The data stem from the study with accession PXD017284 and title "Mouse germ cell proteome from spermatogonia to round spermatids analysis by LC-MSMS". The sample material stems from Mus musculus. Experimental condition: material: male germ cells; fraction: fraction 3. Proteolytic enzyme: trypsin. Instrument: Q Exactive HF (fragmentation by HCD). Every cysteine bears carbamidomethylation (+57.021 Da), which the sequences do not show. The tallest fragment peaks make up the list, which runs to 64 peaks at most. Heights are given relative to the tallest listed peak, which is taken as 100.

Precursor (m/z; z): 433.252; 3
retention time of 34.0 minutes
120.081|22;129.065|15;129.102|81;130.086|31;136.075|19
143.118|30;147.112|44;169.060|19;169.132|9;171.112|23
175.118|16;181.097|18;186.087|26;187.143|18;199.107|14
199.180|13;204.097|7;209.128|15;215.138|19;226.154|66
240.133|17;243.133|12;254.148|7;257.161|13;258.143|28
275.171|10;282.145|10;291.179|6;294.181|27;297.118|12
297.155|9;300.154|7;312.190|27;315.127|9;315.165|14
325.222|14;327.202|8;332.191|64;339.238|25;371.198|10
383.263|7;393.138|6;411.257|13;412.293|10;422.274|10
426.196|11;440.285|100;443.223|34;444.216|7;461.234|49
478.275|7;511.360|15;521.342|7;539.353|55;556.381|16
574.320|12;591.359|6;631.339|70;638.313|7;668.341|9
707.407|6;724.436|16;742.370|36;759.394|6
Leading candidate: KPTLVQGLEGQK 0.99
Elemental formula: C57H100N16O18; Calculated mass: 1296.7402 Da; Matched intensity: 80%; Backbone bonds with an ion: 10 of 11; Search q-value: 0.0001; Stretches of unproven order: K1-P2
Peak assignments:
- 147.11: y1
- 275.17: y2
- 332.19: y3
- 461.23: y4
- 574.32: y5
- 631.34: y6
- 759.39: y7
- 226.15: b2
- 327.20: b3
- 440.29: b4
- 539.35: b5
- 724.44: b7
- 129.10: y1-H2O
- 130.09: y1-NH3
- 257.16: y2-H2O
- 258.14: y2-NH3
- 315.17: y3-NH3
- 443.22: y4-H2O
- 742.37: y7-NH3
- 371.20: y7-H2O++
- 209.13: b2-NH3
- 422.27: b4-H2O
- 521.34: b5-H2O
- 707.41: b7-NH3
- 412.29: a4
- 511.36: a5
- 143.12: int GL-CO
- 171.11: int GL
- 181.10: int PT-H2O
- 186.09: int QG
- 187.14: int TL-CO
- 199.11: int PT
- 215.14: int TL
- 243.13: int LE
- 282.15: int GLE-H2O
- 294.18: int PTL-H2O
- 297.12: int EGQ-H2O
- 300.15: int GLE
- 312.19: int PTL
- 315.13: int EGQ
- 411.26: int PTLV